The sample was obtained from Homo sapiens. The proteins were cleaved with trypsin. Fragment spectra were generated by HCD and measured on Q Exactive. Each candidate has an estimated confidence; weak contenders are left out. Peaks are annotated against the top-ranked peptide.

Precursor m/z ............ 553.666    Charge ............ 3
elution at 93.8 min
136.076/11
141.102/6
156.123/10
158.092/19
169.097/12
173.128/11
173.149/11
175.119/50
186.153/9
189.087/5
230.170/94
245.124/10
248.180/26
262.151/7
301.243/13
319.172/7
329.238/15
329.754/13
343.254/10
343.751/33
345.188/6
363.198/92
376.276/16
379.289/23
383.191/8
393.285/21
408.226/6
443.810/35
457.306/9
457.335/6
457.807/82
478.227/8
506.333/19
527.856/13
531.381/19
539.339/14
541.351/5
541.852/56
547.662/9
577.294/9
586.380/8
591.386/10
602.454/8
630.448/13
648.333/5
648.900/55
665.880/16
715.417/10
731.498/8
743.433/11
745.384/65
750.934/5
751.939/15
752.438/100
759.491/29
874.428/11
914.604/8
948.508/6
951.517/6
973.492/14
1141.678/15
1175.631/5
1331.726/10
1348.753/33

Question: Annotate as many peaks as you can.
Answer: 141.102 = int PA-CO, 158.092 = y1-NH3, 169.097 = int PA, 175.119 = y1, 189.087 = int TS, 230.170 = intact tag, 245.124 = y2-NH3, 262.151 = y2, 301.243 = a1, 329.238 = b1, 343.751 = b2++, 345.188 = y3-H2O, 363.198 = y3, 383.191 = int PAVD, 393.285 = b3++, 457.335 = int K(tmt)V, 457.807 = b4++, 478.227 = y4, 506.333 = b5++, 541.852 = b6++, 547.662 = precursor-H2O+++, 577.294 = y5, 586.380 = int K(tmt)VE, 591.386 = b7++, 648.333 = y6, 648.900 = b8++, 665.880 = y10++, 745.384 = y7, 874.428 = y8, 914.604 = b4, 973.492 = y9

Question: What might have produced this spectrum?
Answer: (tmt)-VK(tmt)VEPAVDTSR (0.99)

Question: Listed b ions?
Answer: b1, b2, b3, b4, b5, b6, b7 and b8.